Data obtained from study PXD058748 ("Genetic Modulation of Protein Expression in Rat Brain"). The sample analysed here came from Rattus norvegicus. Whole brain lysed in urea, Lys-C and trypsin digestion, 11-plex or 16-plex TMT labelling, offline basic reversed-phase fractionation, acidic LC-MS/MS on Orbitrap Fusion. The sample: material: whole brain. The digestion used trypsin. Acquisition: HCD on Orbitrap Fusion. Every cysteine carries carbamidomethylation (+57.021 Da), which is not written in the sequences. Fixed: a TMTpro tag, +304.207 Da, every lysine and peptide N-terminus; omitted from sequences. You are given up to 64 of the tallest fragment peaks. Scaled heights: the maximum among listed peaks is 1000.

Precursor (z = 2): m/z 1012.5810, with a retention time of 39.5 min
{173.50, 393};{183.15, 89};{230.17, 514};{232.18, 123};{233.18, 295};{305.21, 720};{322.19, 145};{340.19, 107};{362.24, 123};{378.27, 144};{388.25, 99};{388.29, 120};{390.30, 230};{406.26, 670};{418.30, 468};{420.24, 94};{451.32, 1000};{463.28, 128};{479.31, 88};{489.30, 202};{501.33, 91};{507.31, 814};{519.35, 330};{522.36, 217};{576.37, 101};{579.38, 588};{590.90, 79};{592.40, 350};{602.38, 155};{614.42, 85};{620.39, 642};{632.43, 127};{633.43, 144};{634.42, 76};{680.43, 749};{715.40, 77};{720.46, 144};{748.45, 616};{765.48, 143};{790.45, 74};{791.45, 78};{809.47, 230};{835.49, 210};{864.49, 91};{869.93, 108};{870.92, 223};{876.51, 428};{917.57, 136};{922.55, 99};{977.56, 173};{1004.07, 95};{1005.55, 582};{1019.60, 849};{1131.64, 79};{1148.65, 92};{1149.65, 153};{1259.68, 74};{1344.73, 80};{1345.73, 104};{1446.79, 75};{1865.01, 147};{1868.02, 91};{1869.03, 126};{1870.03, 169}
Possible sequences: {"TTIQQEPLETGAK": "99%"}
Modifications: only the fixed ones
Formula: C76[13C]14H152N18[15N]4O29
Monoisotopic mass: 2023.1447 Da
Mass error: +1.4 ppm
Share of listed intensity explained: 64%
Neutral mass: 2023.147 Da
Residues whose order the peaks leave open: none
Matched peaks: 305.21 [cleaved tag], 340.19 [internal EPL], 378.27 [a1], 406.26 [b1], 451.32 [y1], 479.31 [a2], 489.30 [b2-H2O], 507.31 [b2], 522.36 [y2], 579.38 [y3], 592.40 [a3], 602.38 [b3-H2O], 620.39 [b3], 680.43 [y4], 720.46 [a4], 748.45 [b4], 791.45 [y5-H2O], 809.47 [y5], 876.51 [b5], 922.55 [y6], 977.56 [a6], 1004.07 [precursor-NH3²⁺], 1005.55 [b6], 1019.60 [y7], 1148.65 [y8], 1259.68 [y9-NH3], 1344.73 [b9], 1345.73 [b9 iso1]